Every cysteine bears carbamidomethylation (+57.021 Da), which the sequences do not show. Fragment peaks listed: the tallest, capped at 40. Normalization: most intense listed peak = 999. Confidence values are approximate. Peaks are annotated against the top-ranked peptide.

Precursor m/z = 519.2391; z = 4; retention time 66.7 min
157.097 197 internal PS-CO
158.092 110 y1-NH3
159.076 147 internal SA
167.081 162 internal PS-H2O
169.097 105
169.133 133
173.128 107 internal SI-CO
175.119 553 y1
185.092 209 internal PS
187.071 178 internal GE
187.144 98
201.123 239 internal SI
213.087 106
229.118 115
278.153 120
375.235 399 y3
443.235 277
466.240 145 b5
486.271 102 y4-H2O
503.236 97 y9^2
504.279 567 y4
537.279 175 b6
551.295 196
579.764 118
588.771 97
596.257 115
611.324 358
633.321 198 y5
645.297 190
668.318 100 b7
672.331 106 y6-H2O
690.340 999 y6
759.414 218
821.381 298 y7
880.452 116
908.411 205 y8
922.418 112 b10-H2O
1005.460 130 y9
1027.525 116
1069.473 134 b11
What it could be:
- GSALHAMNGTEPSMGEESIR (0.99)
Theoretical neutral mass: 2072.9255 Da; Precursor error: +0.8 ppm; Share of listed intensity explained: 70%; Bonds covered: 11 of 19; Organism: Ruegeria pomeroyi

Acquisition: The study covers Alteromonas macleodii and Ruegeria pomeroyi DSS-3. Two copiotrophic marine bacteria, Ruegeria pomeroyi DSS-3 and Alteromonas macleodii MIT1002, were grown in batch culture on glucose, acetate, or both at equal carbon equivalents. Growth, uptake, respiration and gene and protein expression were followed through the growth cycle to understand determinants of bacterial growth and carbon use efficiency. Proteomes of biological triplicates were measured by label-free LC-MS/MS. Sample details: strain: DSS-3; material: cells; medium: glucose + acetate. The protease used was trypsin. The mass spectrometer used for acquisition was Orbitrap Fusion.